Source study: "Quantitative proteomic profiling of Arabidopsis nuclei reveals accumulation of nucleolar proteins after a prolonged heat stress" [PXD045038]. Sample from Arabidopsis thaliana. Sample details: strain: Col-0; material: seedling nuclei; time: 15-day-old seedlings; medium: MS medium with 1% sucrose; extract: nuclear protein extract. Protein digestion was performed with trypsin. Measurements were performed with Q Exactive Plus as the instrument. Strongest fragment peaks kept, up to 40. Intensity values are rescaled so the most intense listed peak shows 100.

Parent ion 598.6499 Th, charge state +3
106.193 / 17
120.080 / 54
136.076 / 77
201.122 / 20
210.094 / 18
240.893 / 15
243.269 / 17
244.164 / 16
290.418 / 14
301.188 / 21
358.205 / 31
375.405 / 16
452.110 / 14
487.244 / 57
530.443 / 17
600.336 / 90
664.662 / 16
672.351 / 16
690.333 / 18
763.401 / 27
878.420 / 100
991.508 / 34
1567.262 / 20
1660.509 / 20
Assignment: ISFVDQILDYIEGGPK
Conf.: very high
PTMs: none | Monoisotopic mass: 1792.9247 Da | Mass error: +1.8 ppm | Residues the ladder does not order: I1-S2, F3-Q6, P15-K16
Annotated peaks: 244.164 y2+, 301.188 y3+, 358.205 y4+, 487.244 y5+, 600.336 y6+, 763.401 y7+, 878.420 y8+, 991.508 y9+, 201.122 b2+, 690.333 b6+, 120.080 imm. F, 136.076 imm. Y